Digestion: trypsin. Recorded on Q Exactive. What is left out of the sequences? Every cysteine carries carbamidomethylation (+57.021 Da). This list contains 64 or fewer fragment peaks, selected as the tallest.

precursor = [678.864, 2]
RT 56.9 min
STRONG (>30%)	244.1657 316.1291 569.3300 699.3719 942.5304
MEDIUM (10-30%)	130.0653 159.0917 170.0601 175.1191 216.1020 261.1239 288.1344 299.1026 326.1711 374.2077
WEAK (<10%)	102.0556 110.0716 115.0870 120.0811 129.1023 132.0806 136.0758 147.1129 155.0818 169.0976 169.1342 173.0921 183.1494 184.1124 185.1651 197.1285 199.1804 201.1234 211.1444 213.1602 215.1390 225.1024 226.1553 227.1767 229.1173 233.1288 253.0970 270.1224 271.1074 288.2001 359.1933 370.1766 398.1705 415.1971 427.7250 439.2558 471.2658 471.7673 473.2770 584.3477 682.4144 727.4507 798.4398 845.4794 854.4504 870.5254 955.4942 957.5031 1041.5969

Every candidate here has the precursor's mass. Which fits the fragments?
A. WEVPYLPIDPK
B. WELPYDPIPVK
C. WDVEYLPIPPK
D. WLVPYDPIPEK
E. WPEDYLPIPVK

Select A (WEVPYLPIDPK). Matched b and y ions per candidate: 11 for A, 3 for B, 2 for C, 1 for D and 1 for E.

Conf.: 99%
Fragment annotation: y1 147.1129, y2 244.1657, y3 359.1933, y5 569.3300, y6 682.4144, y7 845.4794, y8 942.5304, y8(2+) 471.7673, y9 1041.5969, b2 316.1291, b3 415.1971, y1-H2O 129.1023, y2-H2O 226.1553, a2 288.1344, int. VP-CO 169.1342, int. LP-CO 183.1494, int. VP 197.1285, int. EV-CO 201.1234, int. LP 211.1444, int. EV 229.1173, int. PY-CO 233.1288, int. PY 261.1239, int. EVP 326.1711, int. PYL 374.2077, int. LPID 439.2558, int. VPYL 473.2770, int. PYLPI 584.3477, int. PYLPID 699.3719, Imm-E 102.0556, Imm-Y 136.0758, Imm-W 159.0917